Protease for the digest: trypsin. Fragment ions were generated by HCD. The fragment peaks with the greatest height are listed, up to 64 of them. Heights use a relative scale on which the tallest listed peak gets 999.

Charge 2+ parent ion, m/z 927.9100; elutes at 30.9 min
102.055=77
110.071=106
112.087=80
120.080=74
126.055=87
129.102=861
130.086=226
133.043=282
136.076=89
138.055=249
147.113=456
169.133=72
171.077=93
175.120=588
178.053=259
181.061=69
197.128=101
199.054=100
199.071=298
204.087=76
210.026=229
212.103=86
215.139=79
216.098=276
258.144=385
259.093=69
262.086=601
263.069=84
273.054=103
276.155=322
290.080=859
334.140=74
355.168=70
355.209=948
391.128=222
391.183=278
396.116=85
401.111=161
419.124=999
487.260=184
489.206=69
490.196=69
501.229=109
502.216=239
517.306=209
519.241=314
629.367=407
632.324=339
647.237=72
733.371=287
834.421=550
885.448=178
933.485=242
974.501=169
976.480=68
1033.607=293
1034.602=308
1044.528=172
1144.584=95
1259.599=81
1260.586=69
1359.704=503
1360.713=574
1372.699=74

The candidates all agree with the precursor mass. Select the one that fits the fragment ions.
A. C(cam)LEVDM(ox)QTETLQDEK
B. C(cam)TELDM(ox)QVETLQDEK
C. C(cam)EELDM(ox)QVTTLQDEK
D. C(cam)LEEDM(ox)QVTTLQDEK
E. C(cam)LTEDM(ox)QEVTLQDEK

Option: C; peptide: C(cam)EELDM(ox)QVTTLQDEK.

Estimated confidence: 99%
Peak identities: y1 (147.11), y2 (276.16), y3 (391.18), y4 (519.24), y5 (632.32), y6 (733.37), y7 (834.42), y8 (933.49), b2 (290.08), b3 (419.12), b5 (647.24), y1-H2O (129.10), y1-NH3 (130.09), y2-H2O (258.14), y4-H2O (501.23), y4-NH3 (502.22), y9-NH3 (1044.53), y10-CH4SO (1144.58), y12-CH4SO (1372.70), b3-H2O (401.11), a1 (133.04), a2 (262.09), a3 (391.13), int. TL-H2O (197.13), int. TL (215.14), int. EE (259.09), int. DM(ox) (263.07), int. DM(ox)QV (490.20), imm. E (102.06)